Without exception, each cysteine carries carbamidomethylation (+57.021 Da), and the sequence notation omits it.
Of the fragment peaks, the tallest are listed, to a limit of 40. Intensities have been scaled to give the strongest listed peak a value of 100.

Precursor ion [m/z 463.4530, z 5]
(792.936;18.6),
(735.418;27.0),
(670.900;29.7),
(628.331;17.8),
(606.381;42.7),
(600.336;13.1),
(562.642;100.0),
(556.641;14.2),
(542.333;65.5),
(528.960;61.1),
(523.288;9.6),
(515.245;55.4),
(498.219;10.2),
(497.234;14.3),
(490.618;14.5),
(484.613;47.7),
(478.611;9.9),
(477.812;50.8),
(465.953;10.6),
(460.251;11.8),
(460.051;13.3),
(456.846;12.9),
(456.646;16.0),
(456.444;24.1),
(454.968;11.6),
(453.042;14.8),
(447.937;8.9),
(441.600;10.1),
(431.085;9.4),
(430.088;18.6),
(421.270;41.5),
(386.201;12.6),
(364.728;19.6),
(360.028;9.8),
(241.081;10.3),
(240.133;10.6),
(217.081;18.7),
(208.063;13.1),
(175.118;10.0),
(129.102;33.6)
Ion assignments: 175.118 -> y1 +R | 364.728 -> y6++ | 421.270 -> y7++ +I | 477.812 -> y8++ +I | 542.333 -> y9++ +E | 606.381 -> y10++ +K | 670.900 -> y11++ +E | 735.418 -> y12++ +E | 490.618 -> y12+++ | 792.936 -> y13++ +D | 528.960 -> y13+++ | 562.642 -> y14+++ +T | 600.336 -> y15+++ +L | 386.201 -> b3 +KQE | 515.245 -> b4 +E | 628.331 -> b5 +L | 240.133 -> b2-NH3 | 497.234 -> b4-H2O | 498.219 -> b4-NH3 | 460.051 -> p-NH3^5 | 217.081 -> internal TD | 460.251 -> p-NH3^5 iso1
Assignment: KQEELTDEEKEIINRVIAR [very high]
Mods: none; Elemental formula: C98H169N29O35; Protein match: Rabphilin-3A (RPH3A, Q9Y2J0); Protein positions: 46-64; Precursor neutral mass: 2312.229 Da; Residues the ladder does not order: K1-E3, N14-A18

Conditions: The origin of the sample is Homo sapiens. The peptides come from proteins digested with trypsin. The fragments were produced by HCD.